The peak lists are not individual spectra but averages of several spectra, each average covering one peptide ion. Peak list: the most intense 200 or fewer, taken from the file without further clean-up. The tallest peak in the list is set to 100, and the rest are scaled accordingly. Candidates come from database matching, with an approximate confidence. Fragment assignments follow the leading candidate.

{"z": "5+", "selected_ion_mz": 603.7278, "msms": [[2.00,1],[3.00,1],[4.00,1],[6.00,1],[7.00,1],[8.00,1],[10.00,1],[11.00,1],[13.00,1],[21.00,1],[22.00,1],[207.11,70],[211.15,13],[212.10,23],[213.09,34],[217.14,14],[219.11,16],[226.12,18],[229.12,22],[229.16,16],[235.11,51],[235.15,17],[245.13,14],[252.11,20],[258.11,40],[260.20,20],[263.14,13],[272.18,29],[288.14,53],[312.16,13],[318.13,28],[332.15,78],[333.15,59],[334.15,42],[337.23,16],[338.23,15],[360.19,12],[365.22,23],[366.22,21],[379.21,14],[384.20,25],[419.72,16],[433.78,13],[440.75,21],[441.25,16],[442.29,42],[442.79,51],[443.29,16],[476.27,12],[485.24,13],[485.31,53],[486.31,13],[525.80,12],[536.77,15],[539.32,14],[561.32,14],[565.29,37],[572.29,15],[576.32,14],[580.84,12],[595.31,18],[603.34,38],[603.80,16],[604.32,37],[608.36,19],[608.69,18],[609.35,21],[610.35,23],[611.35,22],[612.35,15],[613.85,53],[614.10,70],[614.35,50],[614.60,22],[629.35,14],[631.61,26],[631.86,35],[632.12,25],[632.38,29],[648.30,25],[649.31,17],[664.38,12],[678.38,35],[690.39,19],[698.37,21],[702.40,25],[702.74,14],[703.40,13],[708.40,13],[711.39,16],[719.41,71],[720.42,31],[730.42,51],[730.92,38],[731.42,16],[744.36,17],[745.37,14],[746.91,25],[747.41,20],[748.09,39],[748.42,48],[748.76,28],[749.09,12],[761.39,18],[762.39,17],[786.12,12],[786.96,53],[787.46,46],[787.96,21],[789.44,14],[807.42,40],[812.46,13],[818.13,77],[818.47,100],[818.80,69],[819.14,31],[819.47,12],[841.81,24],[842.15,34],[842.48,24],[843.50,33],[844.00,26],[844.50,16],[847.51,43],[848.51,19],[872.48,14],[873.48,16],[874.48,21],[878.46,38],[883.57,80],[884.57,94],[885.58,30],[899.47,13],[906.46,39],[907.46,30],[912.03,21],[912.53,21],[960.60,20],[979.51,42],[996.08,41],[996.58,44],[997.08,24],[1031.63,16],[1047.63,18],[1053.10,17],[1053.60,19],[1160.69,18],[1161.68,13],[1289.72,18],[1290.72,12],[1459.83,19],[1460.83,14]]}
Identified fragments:
mz,ion
818.47,y_22+++ M+1
818.13,y_22+++
719.41,y_6
818.80,y_22+++ M+2
485.31,y_4
786.96,y_14++
730.42,y_13++
748.42,y_20+++ M+1
787.46,y_14++ M+1
996.58,y_18++ M+1
847.51,y_7
996.08,y_18++
258.11,b_3
748.09,y_20+++
730.92,y_13++ M+1
842.15,y_23+++ M+1
843.50,y_15++
819.14,y_22+++ M+3
720.42,y_6 M+1
632.38,y_5
748.76,y_20+++ M+2
844.00,y_15++ M+1
702.40,y_19+++
997.08,y_18++ M+2
841.81,y_23+++
842.48,y_23+++ M+2
787.96,y_14++ M+2
912.53,y_16++ M+1
912.03,y_16++
260.20,y_2
960.60,y_8
848.51,y_7 M+1
1459.83,y_13
1053.60,y_19++ M+1
608.36,y_16+++
608.69,y_16+++ M+1
1289.72,y_11
1160.69,y_10
1053.10,y_19++
1031.63,y_9
844.50,y_15++ M+2
731.42,y_13++ M+2
1460.83,y_13 M+1
702.74,y_19+++ M+1
1161.68,y_10 M+1
486.31,y_4 M+1
749.09,y_20+++ M+3
1290.72,y_11 M+1
664.38,y_18+++
580.84,y_10++
Proposed peptide: DAASFAPLHNPAHLIGIEEALKSFPQLK (high)
Modified residues: none | Formula: C139H216N36O39 | Calculated monoisotopic mass: 3013.6025 Da | Matched intensity: 39% | Species: Escherichia coli | Stretches of unproven order: D1-A3, S4-F5, P7-L8, P11-A12, G16-I17, P25-Q26, L27-K28

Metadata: The sample was obtained from Escherichia coli. Fragmented using HCD.